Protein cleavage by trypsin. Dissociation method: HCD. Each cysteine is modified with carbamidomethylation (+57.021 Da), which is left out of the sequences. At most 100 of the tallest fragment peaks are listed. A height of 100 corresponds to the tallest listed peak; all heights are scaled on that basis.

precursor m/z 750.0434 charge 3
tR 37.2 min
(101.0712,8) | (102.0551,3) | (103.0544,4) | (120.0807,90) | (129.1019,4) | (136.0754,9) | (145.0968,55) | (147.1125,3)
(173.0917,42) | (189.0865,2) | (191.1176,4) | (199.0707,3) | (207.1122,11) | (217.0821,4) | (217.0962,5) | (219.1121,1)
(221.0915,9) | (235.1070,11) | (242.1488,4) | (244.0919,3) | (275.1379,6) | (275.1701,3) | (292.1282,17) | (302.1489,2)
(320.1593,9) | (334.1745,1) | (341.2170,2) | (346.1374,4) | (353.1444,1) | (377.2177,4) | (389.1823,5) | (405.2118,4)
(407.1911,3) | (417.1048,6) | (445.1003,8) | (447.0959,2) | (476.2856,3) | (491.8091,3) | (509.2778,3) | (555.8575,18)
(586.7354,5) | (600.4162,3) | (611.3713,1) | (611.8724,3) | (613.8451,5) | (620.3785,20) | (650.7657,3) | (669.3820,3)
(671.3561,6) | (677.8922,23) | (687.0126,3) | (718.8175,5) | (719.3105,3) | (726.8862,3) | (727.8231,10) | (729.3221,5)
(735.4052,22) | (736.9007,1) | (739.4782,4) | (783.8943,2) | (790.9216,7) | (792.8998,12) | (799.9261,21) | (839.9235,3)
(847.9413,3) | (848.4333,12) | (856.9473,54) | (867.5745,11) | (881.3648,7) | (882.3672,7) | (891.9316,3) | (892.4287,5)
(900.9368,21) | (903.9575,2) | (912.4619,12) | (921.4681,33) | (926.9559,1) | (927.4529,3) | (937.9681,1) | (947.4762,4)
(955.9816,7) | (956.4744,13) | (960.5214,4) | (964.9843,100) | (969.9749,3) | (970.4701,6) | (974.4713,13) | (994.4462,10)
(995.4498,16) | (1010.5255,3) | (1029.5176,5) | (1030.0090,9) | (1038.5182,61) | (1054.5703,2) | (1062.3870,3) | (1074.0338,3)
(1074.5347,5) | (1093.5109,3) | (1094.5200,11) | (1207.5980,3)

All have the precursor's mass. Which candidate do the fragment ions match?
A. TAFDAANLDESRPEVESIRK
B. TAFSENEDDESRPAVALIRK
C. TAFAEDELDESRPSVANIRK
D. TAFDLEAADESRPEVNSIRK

Choice B, TAFSENEDDESRPAVALIRK. b and y ions matched in the spectrum: 6 for A, 16 for B, 6 for C and 6 for D.

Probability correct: 0.99
Labelled peaks: imm. E at 102.0551 | imm. F at 120.0807 | y1-H2O at 129.1019 | a2 at 145.0968 | y1 at 147.1125 | b2 at 173.0917 | int(SE-CO) at 189.0865 | int(AF-CO) at 191.1176 | int(SE-H2O) at 199.0707 | int(FS-CO) at 207.1122 | int(SE) at 217.0821 | int(FS-H2O) at 217.0962 | int(AF) at 219.1121 | int(FS) at 235.1070 | int(AVA) at 242.1488 | int(EN) at 244.0919 | b3-H2O at 302.1489 | b3 at 320.1593 | b4-H2O at 389.1823 | b4 at 407.1911 | y10++ at 555.8575 | y5 at 600.4162 | y11-H2O++ at 611.3713 | y11++ at 620.3785 | y12-NH3++ at 669.3820 | y12++ at 677.8922 | y13-NH3++ at 726.8862 | y13++ at 735.4052 | y14-H2O++ at 790.9216 | y14++ at 799.9261 | y15-H2O++ at 847.9413 | y15-NH3++ at 848.4333 | y15++ at 856.9473 | y8 at 867.5745 | y16-H2O++ at 912.4619 | y16++ at 921.4681 | y17-H2O++ at 955.9816 | y17-NH3++ at 956.4744 | y17++ at 964.9843 | y18-H2O++ at 1029.5176 | y18-NH3++ at 1030.0090 | y18++ at 1038.5182 | y19++ at 1074.0338 | y19++ isotope at 1074.5347